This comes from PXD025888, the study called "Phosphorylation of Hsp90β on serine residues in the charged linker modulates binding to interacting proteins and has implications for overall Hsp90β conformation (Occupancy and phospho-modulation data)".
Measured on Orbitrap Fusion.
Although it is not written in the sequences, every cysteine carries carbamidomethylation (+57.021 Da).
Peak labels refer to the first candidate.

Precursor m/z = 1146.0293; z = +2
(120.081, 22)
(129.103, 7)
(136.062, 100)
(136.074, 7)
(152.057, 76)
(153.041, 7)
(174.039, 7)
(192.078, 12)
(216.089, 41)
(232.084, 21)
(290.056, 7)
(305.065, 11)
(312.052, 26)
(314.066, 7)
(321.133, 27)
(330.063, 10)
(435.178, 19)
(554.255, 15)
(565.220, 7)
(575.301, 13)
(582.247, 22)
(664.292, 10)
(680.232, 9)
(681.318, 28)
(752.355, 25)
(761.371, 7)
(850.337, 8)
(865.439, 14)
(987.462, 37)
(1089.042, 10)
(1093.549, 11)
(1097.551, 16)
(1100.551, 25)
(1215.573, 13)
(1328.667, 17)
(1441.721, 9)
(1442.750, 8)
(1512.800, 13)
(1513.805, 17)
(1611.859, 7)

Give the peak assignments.
575.301 (y4+), 761.371 (y6+), 987.462 (y8+), 1100.551 (y9+), 1215.573 (y10+), 1328.667 (y11+), 1441.721 (y12+), 1512.800 (y13+), 1611.859 (y14+), 305.065 (b2+), 680.232 (b5+), 850.337 (b7+), 129.103 (y1-H2O+), 321.133 (b3-H3PO4+), 435.178 (b4-H3PO4+), 582.247 (b5-H3PO4+), 681.318 (b6-H3PO4+), 752.355 (b7-H3PO4+), 865.439 (b8-H3PO4+), 1093.549 (b10-H3PO4+), 120.081 (imm(F)), 136.074 (imm(Y)), 1513.805 (y13+ isotope)

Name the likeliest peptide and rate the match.
S[+79.9663]HNNFVAILDLPEGEHQYK [very strong]

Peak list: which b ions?
b2, b5 and b7.

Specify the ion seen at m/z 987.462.
m/z 987.462 is assigned as y8+, that is, the last 8 residues (PEGEHQYK), charge 1+.

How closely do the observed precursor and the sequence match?
Calculation gives m/z 1146.0283, hence an error of +0.9 ppm.

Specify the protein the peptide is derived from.
5'-AMP-activated protein kinase subunit beta-1 (PRKAB1, Q9Y478), residues 108 to 126.